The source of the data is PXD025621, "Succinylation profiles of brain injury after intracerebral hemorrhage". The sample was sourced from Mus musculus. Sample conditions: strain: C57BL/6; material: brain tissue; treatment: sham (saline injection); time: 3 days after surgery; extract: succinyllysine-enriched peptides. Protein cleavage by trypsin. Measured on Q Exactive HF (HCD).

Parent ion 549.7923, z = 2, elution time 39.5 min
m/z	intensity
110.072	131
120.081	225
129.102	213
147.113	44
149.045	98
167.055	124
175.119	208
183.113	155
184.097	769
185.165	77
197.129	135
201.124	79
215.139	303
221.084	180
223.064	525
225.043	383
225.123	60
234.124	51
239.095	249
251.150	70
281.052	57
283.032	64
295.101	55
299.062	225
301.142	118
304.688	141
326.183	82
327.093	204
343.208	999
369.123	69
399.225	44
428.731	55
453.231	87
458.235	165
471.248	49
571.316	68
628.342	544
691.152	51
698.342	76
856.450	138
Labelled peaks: 175.119 y1 +R, 343.208 y3 +PA, 458.235 y4 +D, 571.316 y5 +L, 628.342 y6 +G, 856.450 y7 +K[Succinyl], 428.731 y7²⁺, 471.248 b3 +ELK[Succinyl], 326.183 y3-NH3, 225.123 b2-H2O, 453.231 b3-H2O, 215.139 a2, 399.225 internal LK[Succinyl]G
Possible peptides:
1. ELK[Succinyl]GLDPAR, 90%
Modifications: succinylation on K3 | Formula: C47H79N13O17 | Explained intensity: 38% | Measured neutral mass: 1097.570 Da | Specificity: one end was not made by the enzyme | Order not fixed by the main ion series: E1-L2, P7-A8